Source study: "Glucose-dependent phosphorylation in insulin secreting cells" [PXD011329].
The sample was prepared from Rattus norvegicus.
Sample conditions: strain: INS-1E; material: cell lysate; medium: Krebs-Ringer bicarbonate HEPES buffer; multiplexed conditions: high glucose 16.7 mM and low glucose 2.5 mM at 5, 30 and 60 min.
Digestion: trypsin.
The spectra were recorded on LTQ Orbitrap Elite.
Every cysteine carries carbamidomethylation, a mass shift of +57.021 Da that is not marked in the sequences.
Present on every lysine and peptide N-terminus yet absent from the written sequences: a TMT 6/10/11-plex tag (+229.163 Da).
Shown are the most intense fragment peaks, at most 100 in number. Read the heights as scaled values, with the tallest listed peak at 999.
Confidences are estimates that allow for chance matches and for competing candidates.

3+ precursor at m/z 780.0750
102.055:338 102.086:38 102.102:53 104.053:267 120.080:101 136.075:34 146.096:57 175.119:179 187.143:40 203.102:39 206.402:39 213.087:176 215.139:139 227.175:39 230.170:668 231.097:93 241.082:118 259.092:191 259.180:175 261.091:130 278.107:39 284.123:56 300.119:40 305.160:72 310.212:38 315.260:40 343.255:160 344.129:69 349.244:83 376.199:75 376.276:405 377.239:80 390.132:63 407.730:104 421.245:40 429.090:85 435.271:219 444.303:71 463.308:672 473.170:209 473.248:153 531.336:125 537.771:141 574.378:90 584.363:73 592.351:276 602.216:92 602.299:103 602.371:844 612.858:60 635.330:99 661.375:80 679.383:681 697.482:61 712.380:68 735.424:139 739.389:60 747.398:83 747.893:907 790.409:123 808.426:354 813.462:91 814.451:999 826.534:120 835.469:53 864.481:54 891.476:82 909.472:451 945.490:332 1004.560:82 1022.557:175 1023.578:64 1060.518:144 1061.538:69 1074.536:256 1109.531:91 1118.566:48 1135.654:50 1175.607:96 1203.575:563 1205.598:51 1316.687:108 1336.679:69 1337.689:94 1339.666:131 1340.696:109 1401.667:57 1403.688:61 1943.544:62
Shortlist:
1. ITSAPDMEEILTESESK, 0.99
Explained intensity: 65%
Bonds covered: 15 of 16
Protein match: Translin-associated protein X (Tsnax, Q9JHB5)
Position in protein: 77-93
Stretches of unproven order: P5-D6
Peak identities:
  376.276 y1
  463.308 y2
  592.351 y3
  679.383 y4
  808.426 y5
  909.472 y6
  1022.557 y7
  343.255 b1
  444.303 b2
  531.336 b3
  602.371 b4
  814.451 b6
  945.490 b7
  1074.536 b8
  1203.575 b9
  661.375 y4-H2O
  790.409 y5-H2O
  584.363 b4-H2O
  315.260 a1
  574.378 a4
  187.143 int. LT-CO
  203.102 int. TE-CO
  213.087 int. PD
  215.139 int. LT
  227.175 int. IL
  231.097 int. TE
  241.082 int. EE-H2O
  259.092 int. EE
  261.091 int. ME
  284.123 int. APD
  344.129 int. PDM
  390.132 int. MEE
  473.170 int. PDME
  602.216 int. PDMEE
  102.055 immonium E
  104.053 immonium M
  230.170 whole tag